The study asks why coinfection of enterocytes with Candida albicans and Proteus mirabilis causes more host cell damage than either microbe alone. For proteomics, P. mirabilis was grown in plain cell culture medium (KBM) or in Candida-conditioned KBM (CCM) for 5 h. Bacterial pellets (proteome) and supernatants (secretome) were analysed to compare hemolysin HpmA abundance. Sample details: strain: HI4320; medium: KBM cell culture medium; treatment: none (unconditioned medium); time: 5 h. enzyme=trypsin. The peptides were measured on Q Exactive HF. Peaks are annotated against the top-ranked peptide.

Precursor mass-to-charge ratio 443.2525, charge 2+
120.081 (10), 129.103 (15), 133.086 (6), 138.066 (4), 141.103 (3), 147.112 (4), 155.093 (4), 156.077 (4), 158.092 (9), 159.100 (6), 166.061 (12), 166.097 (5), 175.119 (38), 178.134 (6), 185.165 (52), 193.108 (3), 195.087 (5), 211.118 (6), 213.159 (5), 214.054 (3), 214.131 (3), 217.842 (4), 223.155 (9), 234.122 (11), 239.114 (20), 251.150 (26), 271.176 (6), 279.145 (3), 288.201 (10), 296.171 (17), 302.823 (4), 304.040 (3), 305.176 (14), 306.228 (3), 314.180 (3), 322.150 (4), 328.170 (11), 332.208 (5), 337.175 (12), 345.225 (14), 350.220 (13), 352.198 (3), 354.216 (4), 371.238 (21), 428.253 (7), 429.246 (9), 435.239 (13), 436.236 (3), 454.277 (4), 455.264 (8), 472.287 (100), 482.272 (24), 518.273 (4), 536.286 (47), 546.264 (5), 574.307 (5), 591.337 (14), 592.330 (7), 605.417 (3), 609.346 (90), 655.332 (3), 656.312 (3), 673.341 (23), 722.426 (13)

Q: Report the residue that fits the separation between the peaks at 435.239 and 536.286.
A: Measured gap 101.047 versus residue mass 101.048: a match to threonine (T).

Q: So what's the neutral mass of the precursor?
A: 884.490 Da, found by subtracting 1.00728 from the m/z and multiplying the difference by 2.

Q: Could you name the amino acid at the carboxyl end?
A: Arginine (R)

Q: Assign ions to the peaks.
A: y1 175.119; y2 288.201; y3 435.239; y4 536.286; y5 673.341; y5 2+ 337.175; b2 213.159; b3 350.220; y1-NH3 158.092; y2-NH3 271.176; y3-CH4SO 371.238; y4-CH4SO 472.287; y4-H2O 518.273; y5-CH4SO 609.346; y5-H2O 655.332; y5-NH3 656.312; y5-CH4SO 2+ 305.176; y5-H2O 2+ 328.170; y6-CH4SO 722.426; b3-H2O 332.208; a2 185.165; int. LHT 352.198

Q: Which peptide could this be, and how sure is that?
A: VLHTM(+15.99)IR
Assignment confidence: very strong
Other contenders: none in contention

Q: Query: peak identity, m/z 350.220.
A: At m/z 350.220 the ion is b3, which denotes the first 3 residues (VLH), charge 1+.

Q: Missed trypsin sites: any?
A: Count: 0.